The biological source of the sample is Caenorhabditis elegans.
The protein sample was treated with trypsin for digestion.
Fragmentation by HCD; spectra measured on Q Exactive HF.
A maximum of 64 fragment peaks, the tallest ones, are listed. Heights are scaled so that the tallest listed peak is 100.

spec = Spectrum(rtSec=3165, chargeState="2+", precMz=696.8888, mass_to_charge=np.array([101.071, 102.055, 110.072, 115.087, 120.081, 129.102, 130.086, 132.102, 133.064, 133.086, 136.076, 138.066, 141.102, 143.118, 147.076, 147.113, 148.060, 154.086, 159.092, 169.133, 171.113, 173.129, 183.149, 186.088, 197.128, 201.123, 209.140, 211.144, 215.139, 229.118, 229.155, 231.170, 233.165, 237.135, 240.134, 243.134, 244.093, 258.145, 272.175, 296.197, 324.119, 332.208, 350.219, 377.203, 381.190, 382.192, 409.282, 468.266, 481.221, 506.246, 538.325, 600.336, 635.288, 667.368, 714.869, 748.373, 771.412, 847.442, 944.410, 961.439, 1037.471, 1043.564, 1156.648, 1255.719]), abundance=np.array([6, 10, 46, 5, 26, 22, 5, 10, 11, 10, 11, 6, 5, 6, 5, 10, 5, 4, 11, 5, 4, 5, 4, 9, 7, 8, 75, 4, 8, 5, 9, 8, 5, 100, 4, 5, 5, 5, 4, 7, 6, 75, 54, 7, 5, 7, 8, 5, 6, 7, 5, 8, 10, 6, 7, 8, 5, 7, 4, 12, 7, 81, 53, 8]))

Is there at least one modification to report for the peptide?
Modifications to report: none.

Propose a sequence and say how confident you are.
HVIPVVIEETEK
Estimated confidence: 99%

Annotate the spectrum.
237.14 -> b2; 1043.56 -> y9; 209.14 -> a2; 332.21 -> b3-H2O; 350.22 -> b3; 1156.65 -> y10; 110.07 -> Imm-H; 129.10 -> y1-H2O; 147.11 -> y1; 102.06 -> Imm-E; 635.29 -> y5; 409.28 -> int(VIPV); 215.14 -> int(IE-CO); 748.37 -> y6; 1255.72 -> y11; 197.13 -> int(PV); 847.44 -> y7; 296.20 -> int(PVV); 506.25 -> y4; 377.20 -> y3; 667.37 -> int(PVVIEE); 243.13 -> int(IE); 169.13 -> int(PV-CO); 258.15 -> y2-H2O; 538.33 -> int(PVVIE); 130.09 -> y1-NH3; 183.15 -> int(IP-CO); 211.14 -> int(IP)

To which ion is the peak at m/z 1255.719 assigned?
m/z 1255.719 represents y11, namely the last 11 residues (VIPVVIEETEK), charge 1+.

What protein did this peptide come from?
63 kDa sperm flagellar membrane protein (CELE_ZC247.1, G5EBP5), residues 439 to 450.